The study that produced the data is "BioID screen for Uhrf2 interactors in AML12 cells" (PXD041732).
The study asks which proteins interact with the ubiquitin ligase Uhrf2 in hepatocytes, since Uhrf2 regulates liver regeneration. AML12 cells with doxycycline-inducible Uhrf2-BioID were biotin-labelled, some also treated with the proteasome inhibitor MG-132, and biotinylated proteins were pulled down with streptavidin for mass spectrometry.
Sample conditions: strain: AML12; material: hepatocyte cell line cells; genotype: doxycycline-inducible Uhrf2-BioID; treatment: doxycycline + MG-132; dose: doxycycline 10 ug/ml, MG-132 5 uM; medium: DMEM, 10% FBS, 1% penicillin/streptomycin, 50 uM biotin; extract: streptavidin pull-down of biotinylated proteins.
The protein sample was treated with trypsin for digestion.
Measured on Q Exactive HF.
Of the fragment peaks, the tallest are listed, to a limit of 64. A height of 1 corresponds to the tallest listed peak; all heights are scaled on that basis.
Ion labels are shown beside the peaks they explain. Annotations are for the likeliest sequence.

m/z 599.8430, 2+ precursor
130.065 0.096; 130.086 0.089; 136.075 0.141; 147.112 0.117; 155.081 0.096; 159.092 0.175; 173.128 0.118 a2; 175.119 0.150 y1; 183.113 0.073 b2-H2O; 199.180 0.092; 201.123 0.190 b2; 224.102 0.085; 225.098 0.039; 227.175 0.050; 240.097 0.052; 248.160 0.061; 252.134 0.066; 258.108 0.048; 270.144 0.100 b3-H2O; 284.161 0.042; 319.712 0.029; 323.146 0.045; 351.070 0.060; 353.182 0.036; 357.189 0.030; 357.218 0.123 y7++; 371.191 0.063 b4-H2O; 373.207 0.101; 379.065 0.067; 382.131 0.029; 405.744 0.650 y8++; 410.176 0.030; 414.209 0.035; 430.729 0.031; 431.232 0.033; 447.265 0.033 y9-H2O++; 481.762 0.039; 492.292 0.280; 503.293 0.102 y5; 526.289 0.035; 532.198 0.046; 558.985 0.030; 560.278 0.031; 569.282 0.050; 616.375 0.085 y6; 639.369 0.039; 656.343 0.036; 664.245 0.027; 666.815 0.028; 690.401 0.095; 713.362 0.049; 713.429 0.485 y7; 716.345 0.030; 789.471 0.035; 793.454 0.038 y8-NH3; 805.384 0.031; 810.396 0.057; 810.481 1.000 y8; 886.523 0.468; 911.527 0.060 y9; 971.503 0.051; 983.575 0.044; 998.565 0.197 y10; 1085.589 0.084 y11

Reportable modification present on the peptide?
Modifications to report: none.

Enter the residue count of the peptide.
12 residues in total.

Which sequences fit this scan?
  LSSTPPLSALGR: confident

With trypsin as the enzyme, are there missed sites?
It has none.

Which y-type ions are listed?
y1, y5, y6, y7, y8, y9, y10 and y11.

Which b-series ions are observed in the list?
b2.

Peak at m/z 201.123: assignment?
Assignment for m/z 201.123: b2, i.e. the first 2 residues (LS), charge 1+.